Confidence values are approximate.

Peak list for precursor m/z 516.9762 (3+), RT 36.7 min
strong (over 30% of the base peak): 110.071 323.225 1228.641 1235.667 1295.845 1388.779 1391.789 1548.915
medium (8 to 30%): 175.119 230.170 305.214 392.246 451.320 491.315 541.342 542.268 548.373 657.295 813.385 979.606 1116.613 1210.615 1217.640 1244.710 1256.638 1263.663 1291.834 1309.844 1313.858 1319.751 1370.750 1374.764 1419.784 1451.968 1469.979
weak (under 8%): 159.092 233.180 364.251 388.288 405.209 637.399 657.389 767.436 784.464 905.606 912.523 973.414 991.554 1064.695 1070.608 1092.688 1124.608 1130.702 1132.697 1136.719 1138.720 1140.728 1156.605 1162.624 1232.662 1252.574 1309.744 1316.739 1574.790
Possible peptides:
#1 (tmtpro)-PRPEQWK(tmtpro) (moderate)
Observed mass: 1547.907 Da
Marked peaks: 1548.92: precursor; 451.32: y1; 305.21: whole tag; 541.34: b2-NH3; 637.40: y2; 912.52: b5; 991.55: y5; 159.09: imm(W); 767.44: b4-NH3; 784.46: b4

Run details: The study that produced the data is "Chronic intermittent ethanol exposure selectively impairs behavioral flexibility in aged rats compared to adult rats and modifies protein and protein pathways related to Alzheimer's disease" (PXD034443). The sample was taken from Rattus norvegicus. Sample conditions: material: hippocampus; time: aged (70 weeks old at start); tmt mix: ethanol gavage and water gavage rats; fraction: 9. The enzyme used for digestion was trypsin. Acquisition instrument: Q Exactive HF.